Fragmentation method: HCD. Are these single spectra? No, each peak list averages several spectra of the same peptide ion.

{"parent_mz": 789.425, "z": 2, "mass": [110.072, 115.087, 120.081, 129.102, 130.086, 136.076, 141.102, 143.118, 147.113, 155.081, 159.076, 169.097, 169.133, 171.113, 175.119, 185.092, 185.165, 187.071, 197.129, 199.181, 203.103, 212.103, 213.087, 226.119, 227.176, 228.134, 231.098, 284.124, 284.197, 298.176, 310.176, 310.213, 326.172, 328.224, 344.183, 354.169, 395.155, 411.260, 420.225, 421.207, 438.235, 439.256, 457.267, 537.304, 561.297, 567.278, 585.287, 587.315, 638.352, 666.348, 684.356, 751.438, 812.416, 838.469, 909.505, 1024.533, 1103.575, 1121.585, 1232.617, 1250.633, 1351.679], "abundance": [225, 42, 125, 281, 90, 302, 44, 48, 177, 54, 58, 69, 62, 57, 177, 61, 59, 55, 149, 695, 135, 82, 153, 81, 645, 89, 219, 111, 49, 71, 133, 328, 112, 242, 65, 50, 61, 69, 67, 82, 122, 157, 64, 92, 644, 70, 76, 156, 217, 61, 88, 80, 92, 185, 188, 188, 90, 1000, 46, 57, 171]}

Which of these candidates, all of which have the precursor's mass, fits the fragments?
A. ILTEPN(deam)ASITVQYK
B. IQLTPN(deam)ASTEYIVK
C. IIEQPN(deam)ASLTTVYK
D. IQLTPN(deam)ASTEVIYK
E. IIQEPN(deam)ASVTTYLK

A, i.e. ILTEPN(deam)ASITVQYK. Tally of matched b and y ions: 16 for A, 2 for B, 4 for C, 3 for D and 3 for E.

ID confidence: 0.99
Peak identities: 129.102 y1-H2O; 130.086 y1-NH3; 136.076 imm. Y; 147.113 y1; 159.076 internal-AS; 185.092 internal-PN(deam)-CO; 187.071 internal-N(deam)A; 199.181 a2; 203.103 internal-TE-CO; 213.087 internal-PN(deam); 227.176 b2; 228.134 internal-VQ; 231.098 internal-TE; 284.124 internal-PN(deam)A; 310.176 y2; 310.213 b3-H2O; 326.172 internal-LTE-H2O; 328.224 b3; 344.183 internal-LTE; 420.225 y3-H2O; 421.207 y3-NH3; 438.235 y3; 439.256 b4-H2O; 457.267 b4; 537.304 y4; 561.297 y10²⁺; 585.287 internal-PN(deam)ASIT; 638.352 y5; 751.438 y6; 838.469 y7; 909.505 y8; 1024.533 y9; 1103.575 y10-H2O; 1121.585 y10; 1232.617 y11-H2O; 1250.633 y11; 1351.679 y12